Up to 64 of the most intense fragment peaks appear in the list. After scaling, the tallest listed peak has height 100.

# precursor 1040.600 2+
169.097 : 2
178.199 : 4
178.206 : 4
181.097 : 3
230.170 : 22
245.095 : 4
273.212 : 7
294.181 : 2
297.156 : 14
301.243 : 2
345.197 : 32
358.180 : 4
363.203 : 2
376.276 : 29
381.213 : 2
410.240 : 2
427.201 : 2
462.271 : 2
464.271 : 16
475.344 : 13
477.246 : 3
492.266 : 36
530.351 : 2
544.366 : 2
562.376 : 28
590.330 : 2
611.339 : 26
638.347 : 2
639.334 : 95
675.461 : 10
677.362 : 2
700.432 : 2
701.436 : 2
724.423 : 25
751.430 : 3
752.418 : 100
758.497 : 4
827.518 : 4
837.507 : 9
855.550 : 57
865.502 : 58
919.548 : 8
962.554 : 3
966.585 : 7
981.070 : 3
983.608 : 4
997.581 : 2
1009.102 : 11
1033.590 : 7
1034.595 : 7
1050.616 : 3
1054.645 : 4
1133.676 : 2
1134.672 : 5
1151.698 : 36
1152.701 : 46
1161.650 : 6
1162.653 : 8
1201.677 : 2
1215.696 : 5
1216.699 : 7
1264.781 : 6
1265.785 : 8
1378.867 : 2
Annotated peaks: {"169.097": "internal PA", "230.170": "intact tag", "245.095": "internal PM[Oxidation]", "297.156": "internal PAQ", "345.197": "b1", "358.180": "internal PM[Oxidation]I", "376.276": "y1", "410.240": "internal LPAQ", "464.271": "a2", "475.344": "y2", "492.266": "b2", "544.366": "y3-18", "562.376": "y3", "611.339": "a3", "639.334": "b3", "675.461": "y4", "724.423": "a4", "752.418": "b4", "758.497": "y5-64", "837.507": "a5", "855.550": "y6-64", "865.502": "b5", "919.548": "y6", "962.554": "b6", "983.608": "y7-64", "1033.590": "b7", "1034.595": "b7 isotope", "1054.645": "y8-64", "1151.698": "y9-64", "1152.701": "y9-64 isotope", "1161.650": "b8", "1162.653": "b8 isotope", "1215.696": "y9", "1216.699": "y9 isotope", "1264.781": "y10-64", "1265.785": "y10-64 isotope"}
Best match: [TMT6plex]-DFFLLPAQPM[Oxidation]ISVK[TMT6plex]
Confidence in the match: near certain, 99%
Mods: a TMT 6/10/11-plex tag on the N-terminus, oxidation on M10 and a TMT 6/10/11-plex tag on K14; Calculated mass: 2079.1844 Da; Explained intensity: 90%; Bond coverage: 12 of 13; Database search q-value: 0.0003

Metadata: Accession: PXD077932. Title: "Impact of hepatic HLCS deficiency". This sample is of Mus musculus origin. Experimental condition: run type: fraction series; material: liver; genotype: Hlcs floxed; time: 24 h fasted; tmt mix: eGFP-injected control and iCre-injected Hlcs liver knockout; fraction: 12. Protease: trypsin. Instrument and fragmentation method: Orbitrap Fusion Lumos, HCD.